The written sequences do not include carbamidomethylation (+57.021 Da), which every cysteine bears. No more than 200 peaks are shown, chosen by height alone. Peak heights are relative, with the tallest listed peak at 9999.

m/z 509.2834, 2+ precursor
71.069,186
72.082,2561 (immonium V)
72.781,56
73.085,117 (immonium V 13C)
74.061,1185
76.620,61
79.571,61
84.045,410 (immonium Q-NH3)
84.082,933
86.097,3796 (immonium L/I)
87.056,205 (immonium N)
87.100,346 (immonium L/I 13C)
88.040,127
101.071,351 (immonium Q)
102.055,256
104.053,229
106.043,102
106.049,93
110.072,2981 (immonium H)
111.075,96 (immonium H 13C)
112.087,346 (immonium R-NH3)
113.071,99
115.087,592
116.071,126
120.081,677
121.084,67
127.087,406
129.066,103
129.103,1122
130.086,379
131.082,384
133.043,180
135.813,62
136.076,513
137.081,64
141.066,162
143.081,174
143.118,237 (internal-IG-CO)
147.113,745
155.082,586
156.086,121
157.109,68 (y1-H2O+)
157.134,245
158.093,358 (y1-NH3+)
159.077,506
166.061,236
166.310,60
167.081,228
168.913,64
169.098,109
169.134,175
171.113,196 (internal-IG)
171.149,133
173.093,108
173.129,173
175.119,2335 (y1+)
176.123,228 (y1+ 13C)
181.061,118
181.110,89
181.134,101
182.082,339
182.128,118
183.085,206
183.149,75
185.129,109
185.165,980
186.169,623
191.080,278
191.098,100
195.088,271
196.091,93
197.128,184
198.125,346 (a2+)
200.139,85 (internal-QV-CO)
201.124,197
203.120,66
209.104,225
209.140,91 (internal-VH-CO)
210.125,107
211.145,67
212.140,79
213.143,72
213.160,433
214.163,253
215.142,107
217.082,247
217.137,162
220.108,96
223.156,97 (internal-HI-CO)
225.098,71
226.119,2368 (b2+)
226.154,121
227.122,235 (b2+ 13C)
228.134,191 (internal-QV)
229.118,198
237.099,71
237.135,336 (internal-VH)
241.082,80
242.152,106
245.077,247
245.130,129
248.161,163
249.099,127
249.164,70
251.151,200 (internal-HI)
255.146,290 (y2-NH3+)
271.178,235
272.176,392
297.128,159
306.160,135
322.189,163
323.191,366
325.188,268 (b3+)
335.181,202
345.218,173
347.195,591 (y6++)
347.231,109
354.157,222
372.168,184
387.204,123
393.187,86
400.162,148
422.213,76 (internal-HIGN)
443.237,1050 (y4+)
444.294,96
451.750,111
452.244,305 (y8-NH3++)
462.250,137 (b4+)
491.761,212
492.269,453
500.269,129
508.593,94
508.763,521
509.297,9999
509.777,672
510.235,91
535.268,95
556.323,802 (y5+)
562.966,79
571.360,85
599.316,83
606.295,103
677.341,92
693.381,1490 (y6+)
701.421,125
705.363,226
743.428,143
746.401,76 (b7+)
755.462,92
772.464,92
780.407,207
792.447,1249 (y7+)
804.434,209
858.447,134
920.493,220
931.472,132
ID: PQVHIGNPR - secure, 99%
Mods: none | Formula: C44H72N16O12 | Error: +0.7 ppm | Bond coverage: 6 of 8 | Taxon: Streptomyces rimosus | Observed mass: 1016.552 Da | Residues whose order the peaks leave open: P1-Q2, G6-N7

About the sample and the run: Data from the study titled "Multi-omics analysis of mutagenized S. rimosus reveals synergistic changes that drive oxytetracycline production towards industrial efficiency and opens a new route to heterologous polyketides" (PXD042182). The sample was obtained from Streptomyces rimosus subsp. rimosus. Sample conditions: material: cells. The proteins had been digested by trypsin. MS used: Q Exactive HF. These are deconvoluted peaks, so an ion of higher charge, the precursor included, can appear at its 1+ m/z.